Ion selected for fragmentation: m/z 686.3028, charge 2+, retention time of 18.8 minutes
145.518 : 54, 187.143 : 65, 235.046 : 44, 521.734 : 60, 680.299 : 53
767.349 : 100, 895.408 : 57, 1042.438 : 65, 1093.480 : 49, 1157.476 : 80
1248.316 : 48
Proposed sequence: LTDM(+15.99)QSTSSEEK [90%]
Theoretical neutral mass: 1370.5871 Da | Backbone bonds with an ion: 4 of 11 | Species: Hypsibius exemplaris | Observed mass: 1370.591 Da | Residues whose order the peaks leave open: L1-T2, S6-K12
Fragment annotation:
a2 187.143
y9++ 521.734
y7 767.349
y8 895.408
y9 1042.438
y10-CH4SO 1093.480
y10 1157.476

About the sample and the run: The study covers Ramazzottius varieornatus and Hypsibius exemplaris. Recorded for this sample: material: storage cells; treatment: starved 48 h. The proteins were cleaved with trypsin. Acquisition details: instrument Orbitrap Exploris 480, fragmentation HCD.